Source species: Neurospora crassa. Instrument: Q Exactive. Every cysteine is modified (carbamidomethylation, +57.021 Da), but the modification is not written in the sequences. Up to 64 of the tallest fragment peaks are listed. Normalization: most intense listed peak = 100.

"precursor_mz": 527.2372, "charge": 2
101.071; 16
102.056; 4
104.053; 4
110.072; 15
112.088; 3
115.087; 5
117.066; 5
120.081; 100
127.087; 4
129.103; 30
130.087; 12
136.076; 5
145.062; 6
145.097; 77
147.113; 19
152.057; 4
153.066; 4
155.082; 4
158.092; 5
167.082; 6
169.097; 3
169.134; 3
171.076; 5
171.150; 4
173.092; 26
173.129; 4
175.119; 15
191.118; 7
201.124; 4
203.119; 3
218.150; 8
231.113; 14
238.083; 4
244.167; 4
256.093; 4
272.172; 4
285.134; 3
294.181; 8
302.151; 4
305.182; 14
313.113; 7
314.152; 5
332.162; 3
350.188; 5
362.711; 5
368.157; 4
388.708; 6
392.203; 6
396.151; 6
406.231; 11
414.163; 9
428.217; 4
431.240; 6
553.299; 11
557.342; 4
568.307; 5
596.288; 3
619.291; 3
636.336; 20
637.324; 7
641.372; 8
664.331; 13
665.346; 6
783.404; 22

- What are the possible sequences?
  {"TAFT[Phospho]FTSAK": 0.99}

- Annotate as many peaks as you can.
  F immonium (120.081), a2 (145.097), y1-H2O (129.103), b2 (173.092), y7-H3PO4 (783.404), y6-H3PO4 (636.336), y1 (147.113), y3 (305.182), y1-NH3 (130.087), y4 (406.231), y5 (553.299), y2 (218.150), y7-H3PO4++ (392.203), b3-H2O (302.151), b2-H2O (155.082), y2-NH3 (201.124)

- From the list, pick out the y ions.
  y1, y2, y3, y4 and y5.

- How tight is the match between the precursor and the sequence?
  Referenced to the computed m/z of 527.2363, the error is +1.8 ppm.

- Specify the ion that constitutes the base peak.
  It is F immonium at m/z 120.081: the immonium ion of phenylalanine.

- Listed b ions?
  b2.